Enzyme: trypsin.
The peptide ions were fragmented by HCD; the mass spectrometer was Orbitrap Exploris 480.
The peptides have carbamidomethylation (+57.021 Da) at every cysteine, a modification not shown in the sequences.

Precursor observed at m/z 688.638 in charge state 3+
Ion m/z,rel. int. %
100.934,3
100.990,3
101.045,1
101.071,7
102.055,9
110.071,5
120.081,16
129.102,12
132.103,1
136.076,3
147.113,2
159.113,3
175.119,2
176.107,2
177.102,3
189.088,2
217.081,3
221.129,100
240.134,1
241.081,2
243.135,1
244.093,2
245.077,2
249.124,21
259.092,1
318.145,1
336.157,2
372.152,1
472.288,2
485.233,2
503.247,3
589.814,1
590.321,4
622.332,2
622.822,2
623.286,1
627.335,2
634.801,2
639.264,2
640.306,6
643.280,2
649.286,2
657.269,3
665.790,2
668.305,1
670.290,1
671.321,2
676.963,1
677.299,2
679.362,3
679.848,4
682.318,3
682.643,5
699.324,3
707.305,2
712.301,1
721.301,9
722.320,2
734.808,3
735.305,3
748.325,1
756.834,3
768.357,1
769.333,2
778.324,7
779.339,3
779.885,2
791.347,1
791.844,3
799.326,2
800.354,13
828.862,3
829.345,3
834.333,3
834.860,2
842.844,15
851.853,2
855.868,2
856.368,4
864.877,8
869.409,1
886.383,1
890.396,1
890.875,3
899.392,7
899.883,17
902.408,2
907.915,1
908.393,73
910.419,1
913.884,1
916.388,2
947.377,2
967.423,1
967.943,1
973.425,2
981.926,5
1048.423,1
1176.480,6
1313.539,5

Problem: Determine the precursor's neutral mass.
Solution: Neutral mass: 2062.892 Da; formula: (m/z − 1.00728) × 3.

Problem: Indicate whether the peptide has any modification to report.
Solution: None to report.

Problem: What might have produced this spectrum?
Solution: TFSESDENRETQHQNEL
How sure: confident, 99%

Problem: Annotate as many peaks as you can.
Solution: 132.103 y1; 503.247 y4; 640.306 y5; 768.357 y6; 869.409 y7; 634.801 y10^2; 699.324 y11^2; 756.834 y12^2; 800.354 y13^2; 864.877 y14^2; 908.393 y15^2; 981.926 y16^2; 249.124 b2; 336.157 b3; 243.135 y2-18; 485.233 y4-18; 623.286 y5-17; 748.325 y12-17^2; 791.347 y13-18^2; 791.844 y13-17^2; 855.868 y14-18^2; 856.368 y14-17^2; 899.392 y15-18^2; 899.883 y15-17^2; 318.145 b3-18; 1048.423 b9-18; 221.129 a2; 189.088 int(SE-28); 217.081 int(SE); 244.093 int(EN); 245.077 int(DE); 372.152 int(QNE); 101.071 Q immonium; 102.055 E immonium; 110.071 H immonium; 120.081 F immonium

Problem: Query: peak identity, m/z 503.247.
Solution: The ion observed at m/z 503.247 is y4. It represents the last 4 residues (QNEL), charge 1+.

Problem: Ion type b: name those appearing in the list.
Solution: b2 and b3.

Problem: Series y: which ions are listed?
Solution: y1, y4, y5, y6, y7, y10, y11, y12, y13, y14, y15 and y16.